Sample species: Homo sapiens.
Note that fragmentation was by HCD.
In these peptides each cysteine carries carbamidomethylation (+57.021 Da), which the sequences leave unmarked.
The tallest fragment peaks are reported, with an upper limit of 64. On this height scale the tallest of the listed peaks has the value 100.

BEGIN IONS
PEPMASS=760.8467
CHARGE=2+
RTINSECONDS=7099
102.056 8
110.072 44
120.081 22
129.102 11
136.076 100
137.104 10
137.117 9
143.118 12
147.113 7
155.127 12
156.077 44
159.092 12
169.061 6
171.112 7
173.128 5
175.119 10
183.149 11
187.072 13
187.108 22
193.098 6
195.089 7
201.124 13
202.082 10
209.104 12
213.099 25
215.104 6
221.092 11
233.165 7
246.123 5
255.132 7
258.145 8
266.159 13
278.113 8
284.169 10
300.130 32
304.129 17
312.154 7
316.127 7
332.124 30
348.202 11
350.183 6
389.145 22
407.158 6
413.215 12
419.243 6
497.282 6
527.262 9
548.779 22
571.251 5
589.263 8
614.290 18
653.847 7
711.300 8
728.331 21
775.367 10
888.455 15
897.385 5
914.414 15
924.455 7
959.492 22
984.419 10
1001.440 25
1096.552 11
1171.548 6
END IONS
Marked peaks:
102.056: a1
110.072: imm(H)
136.076: imm(Y)
143.118: internal GL-28
156.077: y1
159.092: imm(W)
169.061: b2-18
171.112: internal GL
173.128: internal LS-28
187.072: b2
193.098: internal GY-28
195.089: y2-18
201.124: internal LS
202.082: internal NS
213.099: y2
221.092: internal GY
258.145: internal GLS
278.113: internal GYG
300.130: y3
316.127: internal NSN
332.124: b3-18
389.145: b4-18
407.158: b4
413.215: y4
527.262: y5
589.263: b6-18
614.290: y6
711.300: y7-17
728.331: y7
897.385: y8-17
914.414: y8
984.419: y9-17
1001.440: y9
1171.548: y11
Suggested sequence: EGYGLSWNSNLSGH
Est. probability: 0.99
Chemical formula: C66H93N19O23
Calculated monoisotopic mass: 1519.6692 Da
Precursor error: +6.4 ppm
Bond coverage: 12 of 13
Protein match: Histone-binding protein RBBP7 (RBBP7, Q16576)
Position in protein: 178-191
Organism: Homo sapiens
Observed mass: 1519.679 Da
Order not fixed by the main ion series: E1-G2